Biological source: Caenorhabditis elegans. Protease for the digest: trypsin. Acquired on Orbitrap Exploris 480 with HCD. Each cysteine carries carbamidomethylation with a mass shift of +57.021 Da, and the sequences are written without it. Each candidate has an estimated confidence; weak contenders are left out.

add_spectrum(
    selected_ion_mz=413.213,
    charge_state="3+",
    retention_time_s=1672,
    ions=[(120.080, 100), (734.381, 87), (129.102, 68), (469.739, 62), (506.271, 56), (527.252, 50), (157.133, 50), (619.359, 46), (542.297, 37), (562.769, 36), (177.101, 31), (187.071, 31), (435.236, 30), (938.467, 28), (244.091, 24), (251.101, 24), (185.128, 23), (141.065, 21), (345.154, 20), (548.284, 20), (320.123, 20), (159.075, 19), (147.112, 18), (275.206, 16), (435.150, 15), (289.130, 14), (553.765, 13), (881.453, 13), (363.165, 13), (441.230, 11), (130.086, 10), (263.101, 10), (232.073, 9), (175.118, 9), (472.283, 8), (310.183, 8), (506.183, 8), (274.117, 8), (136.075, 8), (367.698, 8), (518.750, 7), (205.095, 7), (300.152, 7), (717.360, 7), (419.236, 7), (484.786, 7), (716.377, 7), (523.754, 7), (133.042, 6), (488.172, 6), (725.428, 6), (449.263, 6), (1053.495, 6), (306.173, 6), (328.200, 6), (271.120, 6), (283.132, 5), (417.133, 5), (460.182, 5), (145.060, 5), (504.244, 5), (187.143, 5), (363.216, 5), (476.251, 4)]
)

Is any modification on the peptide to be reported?
None to report.

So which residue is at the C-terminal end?
Lysine, K.

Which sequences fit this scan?
IADGFDLACKK
Estimated probability: 0.99
Runners-up: none close

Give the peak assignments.
imm(F): 120.08
y1-H2O+: 129.10
y1-NH3+: 130.09
imm(C(cam)): 133.04
y1+: 147.11
a2+: 157.13
int(AD-CO): 159.08
int(GF-CO): 177.10
b2+: 185.13
int(AD): 187.07
int(GF): 205.10
int(AC): 232.07
int(ADG): 244.09
int(FD): 263.10
y2+: 275.21
int(CK): 289.13
b3+: 300.15
y5++: 310.18
int(DGF): 320.12
y6++: 367.70
int(DGFD): 435.15
y3+: 435.24
y7++: 441.23
int(DLAC): 460.18
y8++: 469.74
a5+: 476.25
b5+: 504.24
y4+: 506.27
y9++: 527.25
y10-H2O++: 553.77
y10++: 562.77
y5+: 619.36
y6-H2O+: 716.38
y6-NH3+: 717.36
y6+: 734.38
y7+: 881.45
y8+: 938.47
y9+: 1053.50

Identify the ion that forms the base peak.
You are looking at imm(F) at m/z 120.080, which corresponds to the immonium ion of phenylalanine.

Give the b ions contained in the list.
b2, b3 and b5.

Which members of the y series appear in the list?
y1, y2, y3, y4, y5, y6, y7, y8, y9 and y10.